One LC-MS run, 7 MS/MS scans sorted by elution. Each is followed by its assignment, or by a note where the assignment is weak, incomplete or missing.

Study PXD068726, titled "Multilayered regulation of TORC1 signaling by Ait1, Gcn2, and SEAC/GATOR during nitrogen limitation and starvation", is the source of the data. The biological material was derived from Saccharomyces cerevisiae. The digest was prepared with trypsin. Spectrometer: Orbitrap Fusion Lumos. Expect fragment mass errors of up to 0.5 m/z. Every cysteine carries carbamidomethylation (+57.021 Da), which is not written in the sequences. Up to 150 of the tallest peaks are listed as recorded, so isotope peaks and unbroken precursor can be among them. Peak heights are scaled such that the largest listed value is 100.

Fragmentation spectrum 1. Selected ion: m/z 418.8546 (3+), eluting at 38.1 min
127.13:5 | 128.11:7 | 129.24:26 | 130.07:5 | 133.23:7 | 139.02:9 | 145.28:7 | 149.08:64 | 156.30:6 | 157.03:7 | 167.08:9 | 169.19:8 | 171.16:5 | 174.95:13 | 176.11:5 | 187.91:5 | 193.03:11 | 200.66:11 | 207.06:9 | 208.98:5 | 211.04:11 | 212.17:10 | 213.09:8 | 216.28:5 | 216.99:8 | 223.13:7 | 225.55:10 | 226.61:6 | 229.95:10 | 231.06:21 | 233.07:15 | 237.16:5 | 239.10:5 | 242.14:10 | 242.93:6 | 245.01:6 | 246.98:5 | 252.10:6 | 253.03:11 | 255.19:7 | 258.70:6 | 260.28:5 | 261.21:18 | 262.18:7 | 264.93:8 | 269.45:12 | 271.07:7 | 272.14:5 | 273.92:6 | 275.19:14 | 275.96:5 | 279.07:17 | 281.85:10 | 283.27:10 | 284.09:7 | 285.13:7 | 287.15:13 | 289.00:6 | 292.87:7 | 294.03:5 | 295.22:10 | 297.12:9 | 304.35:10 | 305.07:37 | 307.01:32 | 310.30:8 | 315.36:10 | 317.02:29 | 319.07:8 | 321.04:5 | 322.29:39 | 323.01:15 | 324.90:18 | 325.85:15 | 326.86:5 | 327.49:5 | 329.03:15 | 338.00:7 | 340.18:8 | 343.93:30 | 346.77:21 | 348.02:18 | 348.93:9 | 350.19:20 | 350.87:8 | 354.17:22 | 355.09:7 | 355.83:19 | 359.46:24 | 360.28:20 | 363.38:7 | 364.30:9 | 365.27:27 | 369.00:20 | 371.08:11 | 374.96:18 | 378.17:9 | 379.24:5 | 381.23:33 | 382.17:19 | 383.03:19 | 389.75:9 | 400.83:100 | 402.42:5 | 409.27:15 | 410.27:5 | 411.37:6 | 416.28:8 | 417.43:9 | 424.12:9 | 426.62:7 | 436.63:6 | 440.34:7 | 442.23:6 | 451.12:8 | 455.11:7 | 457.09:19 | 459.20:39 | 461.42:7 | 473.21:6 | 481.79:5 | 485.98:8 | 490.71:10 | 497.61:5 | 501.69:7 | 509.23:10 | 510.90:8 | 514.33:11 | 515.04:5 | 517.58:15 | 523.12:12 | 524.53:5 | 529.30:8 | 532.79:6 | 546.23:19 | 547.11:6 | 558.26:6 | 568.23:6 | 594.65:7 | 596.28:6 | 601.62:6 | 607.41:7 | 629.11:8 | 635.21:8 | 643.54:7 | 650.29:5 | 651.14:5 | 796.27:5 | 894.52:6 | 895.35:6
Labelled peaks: y1 (174.95), y3 (459.20), y4 (546.23), b5++ (307.01), b7 (796.27), b4-H3PO4++ (200.66), y7+++ or y2-NH3 (305.07), y2 or y5++ (322.29), y4 iso1 (547.11)
Best hit: S(+79.97)SSRNPSHFR (confidence 40%); SSS(+79.97)RNPSHFR (confidence 25%); SS(+79.97)SRNPSHFR (confidence 10%)
Localization is not certain.

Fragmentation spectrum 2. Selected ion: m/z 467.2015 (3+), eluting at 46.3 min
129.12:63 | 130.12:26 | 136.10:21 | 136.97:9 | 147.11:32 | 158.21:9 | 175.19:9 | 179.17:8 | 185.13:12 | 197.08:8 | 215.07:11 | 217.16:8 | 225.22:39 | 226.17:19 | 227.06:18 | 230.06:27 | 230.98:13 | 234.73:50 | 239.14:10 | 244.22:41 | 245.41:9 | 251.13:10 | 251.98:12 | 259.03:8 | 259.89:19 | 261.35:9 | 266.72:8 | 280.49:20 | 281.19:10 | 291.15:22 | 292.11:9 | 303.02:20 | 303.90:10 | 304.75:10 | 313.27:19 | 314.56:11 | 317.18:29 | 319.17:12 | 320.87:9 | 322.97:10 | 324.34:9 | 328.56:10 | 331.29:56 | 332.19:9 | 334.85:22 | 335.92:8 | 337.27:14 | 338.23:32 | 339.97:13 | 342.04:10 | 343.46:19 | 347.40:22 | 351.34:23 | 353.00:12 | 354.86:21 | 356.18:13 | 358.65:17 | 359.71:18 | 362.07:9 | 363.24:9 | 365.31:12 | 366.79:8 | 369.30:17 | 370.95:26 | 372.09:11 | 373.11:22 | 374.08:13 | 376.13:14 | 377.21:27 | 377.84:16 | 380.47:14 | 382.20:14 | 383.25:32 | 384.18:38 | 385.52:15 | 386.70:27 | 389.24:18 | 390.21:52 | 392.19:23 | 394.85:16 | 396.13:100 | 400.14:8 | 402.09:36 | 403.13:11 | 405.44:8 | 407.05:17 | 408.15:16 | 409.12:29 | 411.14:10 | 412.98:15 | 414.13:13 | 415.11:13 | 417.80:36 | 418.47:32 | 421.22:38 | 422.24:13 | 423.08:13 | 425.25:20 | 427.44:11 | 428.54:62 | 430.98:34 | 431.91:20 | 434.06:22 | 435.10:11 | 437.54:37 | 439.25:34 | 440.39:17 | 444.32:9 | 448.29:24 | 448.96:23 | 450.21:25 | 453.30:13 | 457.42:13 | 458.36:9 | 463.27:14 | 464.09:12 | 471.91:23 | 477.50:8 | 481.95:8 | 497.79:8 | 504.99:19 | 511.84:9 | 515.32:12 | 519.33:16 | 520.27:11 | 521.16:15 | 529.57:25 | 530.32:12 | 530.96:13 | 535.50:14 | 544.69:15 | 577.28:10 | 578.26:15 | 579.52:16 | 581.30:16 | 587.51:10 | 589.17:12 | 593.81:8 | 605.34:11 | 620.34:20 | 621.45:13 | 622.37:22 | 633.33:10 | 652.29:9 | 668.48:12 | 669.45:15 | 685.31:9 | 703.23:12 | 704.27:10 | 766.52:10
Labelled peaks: y1 (147.11), y2 (244.22), y3 (331.29), y5 (581.30), y6 (668.48), y7++ (383.25), y1-H2O (129.12), b4++ or y4++ (234.73), b8-H3PO4++ or y8-H3PO4++ (417.80)
Best hit: GSS(+79.97)RS(+79.97)PSLHSPK (confidence 40%); GSSRS(+79.97)PS(+79.97)LHSPK (confidence 20%); GS(+79.97)SRS(+79.97)PSLHSPK (confidence 15%); GSS(+79.97)RSPS(+79.97)LHSPK (confidence 10%)
Localization is not certain.

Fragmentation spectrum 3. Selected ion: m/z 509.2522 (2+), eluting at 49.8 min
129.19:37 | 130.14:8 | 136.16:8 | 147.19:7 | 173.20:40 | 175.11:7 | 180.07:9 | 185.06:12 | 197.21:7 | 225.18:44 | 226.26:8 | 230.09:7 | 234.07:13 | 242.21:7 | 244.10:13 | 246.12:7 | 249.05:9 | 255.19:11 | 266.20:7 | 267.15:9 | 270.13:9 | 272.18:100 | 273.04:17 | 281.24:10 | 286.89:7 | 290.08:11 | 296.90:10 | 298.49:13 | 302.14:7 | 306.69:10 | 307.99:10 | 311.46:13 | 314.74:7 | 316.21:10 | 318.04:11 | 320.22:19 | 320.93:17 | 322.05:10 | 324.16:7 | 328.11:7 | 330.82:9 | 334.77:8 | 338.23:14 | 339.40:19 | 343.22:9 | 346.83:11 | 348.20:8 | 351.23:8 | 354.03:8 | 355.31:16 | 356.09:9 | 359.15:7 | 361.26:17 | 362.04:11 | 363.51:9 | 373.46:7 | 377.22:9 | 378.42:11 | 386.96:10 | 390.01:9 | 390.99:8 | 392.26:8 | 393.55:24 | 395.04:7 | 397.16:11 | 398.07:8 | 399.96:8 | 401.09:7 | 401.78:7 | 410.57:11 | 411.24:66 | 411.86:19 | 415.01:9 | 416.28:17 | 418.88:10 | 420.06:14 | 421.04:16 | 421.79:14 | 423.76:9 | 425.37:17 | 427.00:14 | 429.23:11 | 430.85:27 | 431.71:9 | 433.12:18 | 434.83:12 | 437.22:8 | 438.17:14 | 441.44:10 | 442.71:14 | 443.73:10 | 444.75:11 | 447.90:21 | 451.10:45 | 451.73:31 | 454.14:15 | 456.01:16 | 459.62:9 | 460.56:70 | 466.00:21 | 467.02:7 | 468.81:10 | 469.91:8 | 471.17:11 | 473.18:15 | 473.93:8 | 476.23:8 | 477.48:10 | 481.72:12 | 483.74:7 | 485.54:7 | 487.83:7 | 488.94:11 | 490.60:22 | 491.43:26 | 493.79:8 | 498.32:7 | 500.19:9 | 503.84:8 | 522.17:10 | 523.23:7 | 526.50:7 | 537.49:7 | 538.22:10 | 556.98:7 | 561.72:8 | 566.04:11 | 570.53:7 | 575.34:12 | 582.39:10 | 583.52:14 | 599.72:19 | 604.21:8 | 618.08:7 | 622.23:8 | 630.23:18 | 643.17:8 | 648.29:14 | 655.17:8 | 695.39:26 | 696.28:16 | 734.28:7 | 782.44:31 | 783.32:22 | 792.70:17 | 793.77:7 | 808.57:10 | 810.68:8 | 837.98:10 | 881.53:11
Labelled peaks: y1 (175.11), y2 (272.18), b2 (225.18), b3 (338.23), y3-H3PO4 (355.31), y5-H3PO4 (582.39), y6-H3PO4 (695.39), y7-H3PO4 (782.44), b3-H2O (320.22), b6-H3PO4 (648.29), a2 (197.21), precursor-H3PO4++ (460.56), precursor-H2O++ (500.19)
Best hit: HSIQVT(+79.97)PR (confidence 90%)

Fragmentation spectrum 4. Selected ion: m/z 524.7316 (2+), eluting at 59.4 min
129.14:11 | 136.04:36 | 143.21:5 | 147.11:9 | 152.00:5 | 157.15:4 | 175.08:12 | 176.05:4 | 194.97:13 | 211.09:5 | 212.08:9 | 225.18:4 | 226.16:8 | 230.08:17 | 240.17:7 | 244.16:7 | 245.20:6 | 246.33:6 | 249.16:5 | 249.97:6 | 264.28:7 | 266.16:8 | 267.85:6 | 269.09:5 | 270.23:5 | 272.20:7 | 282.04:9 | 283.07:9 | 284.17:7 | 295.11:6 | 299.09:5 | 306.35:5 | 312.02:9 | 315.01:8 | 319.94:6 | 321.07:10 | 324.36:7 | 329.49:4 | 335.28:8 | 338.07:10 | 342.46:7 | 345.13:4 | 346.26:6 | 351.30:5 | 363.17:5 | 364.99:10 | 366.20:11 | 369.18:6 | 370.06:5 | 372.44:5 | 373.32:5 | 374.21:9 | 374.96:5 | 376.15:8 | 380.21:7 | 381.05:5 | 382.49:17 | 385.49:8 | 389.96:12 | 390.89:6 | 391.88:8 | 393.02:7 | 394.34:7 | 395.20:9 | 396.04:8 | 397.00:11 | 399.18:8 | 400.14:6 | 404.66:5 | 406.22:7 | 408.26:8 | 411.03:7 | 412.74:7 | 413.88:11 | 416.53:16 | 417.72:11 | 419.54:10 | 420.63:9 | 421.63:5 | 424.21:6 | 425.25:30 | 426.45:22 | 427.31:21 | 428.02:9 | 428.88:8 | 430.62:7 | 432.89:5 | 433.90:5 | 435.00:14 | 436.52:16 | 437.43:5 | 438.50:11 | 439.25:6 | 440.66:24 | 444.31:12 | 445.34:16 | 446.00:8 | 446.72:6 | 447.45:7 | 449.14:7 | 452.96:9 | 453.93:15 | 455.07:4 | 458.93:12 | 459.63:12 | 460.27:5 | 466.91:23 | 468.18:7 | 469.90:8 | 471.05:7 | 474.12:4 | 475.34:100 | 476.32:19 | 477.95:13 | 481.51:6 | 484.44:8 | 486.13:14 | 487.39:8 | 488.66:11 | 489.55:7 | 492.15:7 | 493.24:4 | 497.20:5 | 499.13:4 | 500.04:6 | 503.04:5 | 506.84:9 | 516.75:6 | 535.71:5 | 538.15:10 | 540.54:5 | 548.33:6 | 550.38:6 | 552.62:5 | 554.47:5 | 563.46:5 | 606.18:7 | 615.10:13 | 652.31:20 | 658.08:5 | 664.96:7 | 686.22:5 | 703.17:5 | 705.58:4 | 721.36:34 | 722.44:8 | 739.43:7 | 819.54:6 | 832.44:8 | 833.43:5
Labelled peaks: y1 (175.08), y2 (338.07), y3 (425.25), y4 (538.15), y5 (652.31), b2 (230.08), b3 (397.00), y6-H3PO4 (721.36), b2-H2O (212.08), b3-H3PO4 (299.09), b5-H2O (606.18), a3 (369.18), precursor-H3PO4++ (475.34), imm. Y (136.04), y6-H3PO4 iso1 (722.44)
Best hit: TQS(+79.97)NLSYR (confidence 70%); T(+79.97)QSNLSYR (confidence 15%)
Localization is not certain.

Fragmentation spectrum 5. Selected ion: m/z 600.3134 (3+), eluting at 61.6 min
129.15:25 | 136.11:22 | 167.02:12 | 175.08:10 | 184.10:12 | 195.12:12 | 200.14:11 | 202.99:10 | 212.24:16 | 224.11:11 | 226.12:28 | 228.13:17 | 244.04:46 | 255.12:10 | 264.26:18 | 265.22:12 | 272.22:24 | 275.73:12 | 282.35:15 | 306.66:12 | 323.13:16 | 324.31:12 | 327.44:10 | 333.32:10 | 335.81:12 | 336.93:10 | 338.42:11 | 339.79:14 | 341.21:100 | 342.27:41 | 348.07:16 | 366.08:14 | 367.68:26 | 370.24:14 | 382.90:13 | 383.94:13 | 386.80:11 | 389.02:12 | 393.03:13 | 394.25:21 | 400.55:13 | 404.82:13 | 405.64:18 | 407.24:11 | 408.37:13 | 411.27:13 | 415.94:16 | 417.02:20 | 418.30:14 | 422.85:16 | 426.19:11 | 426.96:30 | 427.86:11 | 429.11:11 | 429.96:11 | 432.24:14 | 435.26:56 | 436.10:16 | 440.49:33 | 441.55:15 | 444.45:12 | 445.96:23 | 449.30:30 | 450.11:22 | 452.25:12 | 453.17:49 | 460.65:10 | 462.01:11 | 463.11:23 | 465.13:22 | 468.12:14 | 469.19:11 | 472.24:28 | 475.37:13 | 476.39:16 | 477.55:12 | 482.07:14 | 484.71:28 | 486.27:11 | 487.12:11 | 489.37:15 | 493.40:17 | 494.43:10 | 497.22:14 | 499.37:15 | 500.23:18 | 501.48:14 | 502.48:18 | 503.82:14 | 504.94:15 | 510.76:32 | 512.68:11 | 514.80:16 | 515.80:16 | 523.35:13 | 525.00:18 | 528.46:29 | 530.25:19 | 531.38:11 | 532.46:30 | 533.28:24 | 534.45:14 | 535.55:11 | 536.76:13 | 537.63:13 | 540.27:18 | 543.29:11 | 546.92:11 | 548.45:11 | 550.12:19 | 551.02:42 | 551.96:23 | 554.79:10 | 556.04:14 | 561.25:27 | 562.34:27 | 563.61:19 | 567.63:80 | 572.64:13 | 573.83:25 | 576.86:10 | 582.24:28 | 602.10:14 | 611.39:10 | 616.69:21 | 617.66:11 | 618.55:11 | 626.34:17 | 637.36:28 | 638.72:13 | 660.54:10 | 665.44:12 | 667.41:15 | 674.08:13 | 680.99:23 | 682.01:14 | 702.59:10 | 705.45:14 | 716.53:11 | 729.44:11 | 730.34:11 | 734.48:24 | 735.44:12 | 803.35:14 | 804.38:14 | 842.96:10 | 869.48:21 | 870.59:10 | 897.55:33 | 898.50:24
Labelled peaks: -
Best hit: none found

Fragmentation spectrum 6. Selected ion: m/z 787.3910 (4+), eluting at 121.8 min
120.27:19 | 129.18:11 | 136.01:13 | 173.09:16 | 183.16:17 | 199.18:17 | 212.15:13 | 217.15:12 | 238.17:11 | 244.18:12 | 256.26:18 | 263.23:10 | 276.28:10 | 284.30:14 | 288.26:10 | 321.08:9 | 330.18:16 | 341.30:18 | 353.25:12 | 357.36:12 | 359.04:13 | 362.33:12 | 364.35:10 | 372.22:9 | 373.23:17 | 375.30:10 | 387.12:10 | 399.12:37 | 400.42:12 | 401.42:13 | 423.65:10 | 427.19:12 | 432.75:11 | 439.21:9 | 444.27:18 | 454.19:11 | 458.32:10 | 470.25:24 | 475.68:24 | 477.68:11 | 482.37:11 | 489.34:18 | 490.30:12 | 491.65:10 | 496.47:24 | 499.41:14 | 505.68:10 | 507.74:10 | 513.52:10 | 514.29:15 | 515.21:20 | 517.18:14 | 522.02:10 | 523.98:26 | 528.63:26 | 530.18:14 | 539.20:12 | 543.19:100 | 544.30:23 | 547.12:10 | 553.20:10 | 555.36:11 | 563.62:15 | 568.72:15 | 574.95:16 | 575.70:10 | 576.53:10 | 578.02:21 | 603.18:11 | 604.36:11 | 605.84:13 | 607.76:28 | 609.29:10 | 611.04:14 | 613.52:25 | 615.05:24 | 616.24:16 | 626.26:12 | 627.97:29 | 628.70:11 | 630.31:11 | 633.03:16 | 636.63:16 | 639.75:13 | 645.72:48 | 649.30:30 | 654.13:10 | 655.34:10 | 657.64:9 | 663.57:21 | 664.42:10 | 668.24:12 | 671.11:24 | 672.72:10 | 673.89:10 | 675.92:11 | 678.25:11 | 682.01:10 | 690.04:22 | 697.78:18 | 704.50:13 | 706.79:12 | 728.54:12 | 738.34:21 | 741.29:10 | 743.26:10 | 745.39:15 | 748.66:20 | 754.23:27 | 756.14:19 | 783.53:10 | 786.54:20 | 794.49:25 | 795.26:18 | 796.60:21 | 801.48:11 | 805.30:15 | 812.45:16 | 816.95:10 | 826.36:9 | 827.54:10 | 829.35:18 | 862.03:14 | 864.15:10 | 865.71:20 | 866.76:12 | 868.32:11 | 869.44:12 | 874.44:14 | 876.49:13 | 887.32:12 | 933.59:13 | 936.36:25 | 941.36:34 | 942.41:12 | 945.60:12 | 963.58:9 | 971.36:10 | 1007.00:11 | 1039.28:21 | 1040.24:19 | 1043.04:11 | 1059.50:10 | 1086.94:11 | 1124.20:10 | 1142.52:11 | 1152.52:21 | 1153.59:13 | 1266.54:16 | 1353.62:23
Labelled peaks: y4 (454.19), y7 (794.49), y9 (936.36), y16++ (812.45), y17++ (862.03), b3 (375.30), b6 (738.34), b9 (1039.28), b5-H3PO4 (543.19), b8-H3PO4 (826.36), b18++ or b9-H3PO4 (941.36), y11 or b10 (1152.52), b5-H3PO4 iso1 (544.30)
Best hit: RAFS(+79.97)VPADDLSGQVASLSLDTAAPQDHGLK (confidence 35%); RAFSVPADDLSGQVASLS(+79.97)LDTAAPQDHGLK (confidence 20%); RAFSVPADDLS(+79.97)GQVASLSLDTAAPQDHGLK (confidence 20%); RAFSVPADDLSGQVAS(+79.97)LSLDTAAPQDHGLK (confidence 5%)
Localization is not certain.

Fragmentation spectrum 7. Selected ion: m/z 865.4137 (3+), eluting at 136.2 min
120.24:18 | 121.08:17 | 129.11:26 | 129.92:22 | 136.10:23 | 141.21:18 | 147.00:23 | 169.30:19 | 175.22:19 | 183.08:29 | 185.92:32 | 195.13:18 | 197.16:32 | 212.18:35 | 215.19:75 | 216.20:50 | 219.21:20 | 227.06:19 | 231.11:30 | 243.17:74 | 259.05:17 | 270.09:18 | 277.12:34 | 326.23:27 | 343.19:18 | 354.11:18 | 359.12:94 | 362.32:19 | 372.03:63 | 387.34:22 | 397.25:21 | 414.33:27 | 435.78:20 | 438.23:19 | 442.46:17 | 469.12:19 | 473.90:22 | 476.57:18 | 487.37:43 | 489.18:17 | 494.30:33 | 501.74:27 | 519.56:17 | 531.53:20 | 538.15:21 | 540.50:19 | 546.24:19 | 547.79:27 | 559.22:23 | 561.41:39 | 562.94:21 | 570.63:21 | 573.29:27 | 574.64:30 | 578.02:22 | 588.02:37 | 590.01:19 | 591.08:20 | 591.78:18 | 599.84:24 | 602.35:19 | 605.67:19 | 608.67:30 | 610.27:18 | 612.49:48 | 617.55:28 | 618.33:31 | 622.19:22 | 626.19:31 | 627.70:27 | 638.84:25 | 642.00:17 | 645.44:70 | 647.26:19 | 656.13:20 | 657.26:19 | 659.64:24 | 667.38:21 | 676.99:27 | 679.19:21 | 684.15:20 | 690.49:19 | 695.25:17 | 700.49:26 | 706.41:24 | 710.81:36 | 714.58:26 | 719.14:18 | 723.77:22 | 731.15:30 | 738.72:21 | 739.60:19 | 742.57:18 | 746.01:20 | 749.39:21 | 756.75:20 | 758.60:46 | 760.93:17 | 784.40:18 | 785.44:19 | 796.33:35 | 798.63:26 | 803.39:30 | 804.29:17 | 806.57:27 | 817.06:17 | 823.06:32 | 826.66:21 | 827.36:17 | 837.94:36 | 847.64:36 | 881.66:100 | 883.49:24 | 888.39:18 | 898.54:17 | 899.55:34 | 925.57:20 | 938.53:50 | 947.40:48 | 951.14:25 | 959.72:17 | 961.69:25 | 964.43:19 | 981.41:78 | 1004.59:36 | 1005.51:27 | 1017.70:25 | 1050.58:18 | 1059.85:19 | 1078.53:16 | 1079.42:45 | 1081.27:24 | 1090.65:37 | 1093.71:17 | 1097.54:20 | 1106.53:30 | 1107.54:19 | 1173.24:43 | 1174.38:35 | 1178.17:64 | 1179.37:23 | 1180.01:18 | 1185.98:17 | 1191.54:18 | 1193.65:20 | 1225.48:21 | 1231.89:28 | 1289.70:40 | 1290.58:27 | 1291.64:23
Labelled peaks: y1 (147.00), y3++ (231.11), y11 (1289.70), y11++ (645.44), y13++ (758.60), b3 (326.23), b9 (1079.42), b12++ (710.81), b15++ (847.64), y16-H3PO4++ (881.66), b9-H3PO4 (981.41), imm. F (120.24), y11 iso1 (1290.58)
Best hit: (+42.01)-SVPNS(+79.97)KEQSLLDDASTLLLFS(+79.97)K (confidence 30%); (+42.01)-SVPNS(+79.97)KEQSLLDDAST(+79.97)LLLFSK (confidence 20%); (+42.01)-SVPNS(+79.97)KEQSLLDDAS(+79.97)TLLLFSK (confidence 10%)
Localization is not certain.